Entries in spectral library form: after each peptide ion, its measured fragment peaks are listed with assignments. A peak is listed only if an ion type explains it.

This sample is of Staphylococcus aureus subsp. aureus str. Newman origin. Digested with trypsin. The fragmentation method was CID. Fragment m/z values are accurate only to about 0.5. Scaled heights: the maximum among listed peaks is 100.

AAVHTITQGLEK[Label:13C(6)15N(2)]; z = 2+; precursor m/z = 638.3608
mz[284.17]=2 = y2, mz[351.22]=3 = a4, mz[454.24]=4 = y4, mz[462.21]=3 = b5-H2O, mz[480.24]=7 = b5, mz[517.79]=39 = y9++,
mz[558.31]=14 = y10-H2O++, mz[567.21]=14 = y10++, mz[575.37]=5 = b6-H2O, mz[593.57]=9 = b6, mz[602.85]=3 = y11++, mz[629.37]=100 = precursor-H2O++,
mz[683.43]=16 = y6, mz[684.39]=1 = y6 iso1, mz[796.53]=17 = y7, mz[797.62]=2 = y7 iso1, mz[822.57]=2 = b8, mz[897.56]=38 = y8,
mz[898.52]=2 = y8 iso1, mz[992.73]=3 = b10, mz[1016.61]=3 = y9-H2O, mz[1034.70]=9 = y9, mz[1103.71]=2 = b11-H2O, mz[1121.60]=6 = b11
Confidence in the match: confident

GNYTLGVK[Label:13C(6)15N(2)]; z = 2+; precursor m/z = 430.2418
mz[155.06]=13 = b2-NH3 or y1, mz[172.05]=12 = b2, mz[307.08]=3 = a3, mz[311.22]=15 = y3, mz[335.12]=9 = b3, mz[421.31]=100 = precursor-H2O++,
mz[424.30]=14 = y4, mz[525.39]=34 = y5, mz[670.35]=5 = y6-H2O, mz[688.43]=78 = y6, mz[705.33]=7 = b7
Confidence in the match: confident